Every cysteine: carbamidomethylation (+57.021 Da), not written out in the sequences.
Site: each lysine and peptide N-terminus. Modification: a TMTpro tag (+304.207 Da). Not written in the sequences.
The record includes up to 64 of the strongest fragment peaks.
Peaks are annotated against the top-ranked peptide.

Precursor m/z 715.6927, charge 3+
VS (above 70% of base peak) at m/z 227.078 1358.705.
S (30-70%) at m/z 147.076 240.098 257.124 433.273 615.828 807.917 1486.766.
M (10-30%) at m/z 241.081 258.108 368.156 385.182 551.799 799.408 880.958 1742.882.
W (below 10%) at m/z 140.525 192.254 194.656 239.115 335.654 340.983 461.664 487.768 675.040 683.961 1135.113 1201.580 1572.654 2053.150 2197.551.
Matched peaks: [(147.076, "y1"), (1358.705, "b9"), (1486.766, "b10"), (1742.882, "b12"), (257.124, "y2-H2O"), (258.108, "y2-NH3"), (385.182, "y3-H2O")]
Match: TQPQSQQQQQQQQQQ
Confidence: leaning, 75%
Not ruled out: QTPQSQQQQQQQQQQ (doubtful, 5%)
The order of two neighbouring residues is in doubt.
Precursor neutral mass: 2144.056 Da

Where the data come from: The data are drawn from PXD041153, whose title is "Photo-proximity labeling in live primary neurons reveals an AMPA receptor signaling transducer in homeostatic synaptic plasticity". The sample comes from Rattus norvegicus. Proteins were subjected to digestion with trypsin. Source instrument: Orbitrap Exploris 480. Fragment peaks have been charge-reduced to 1+ wherever their charge could be determined.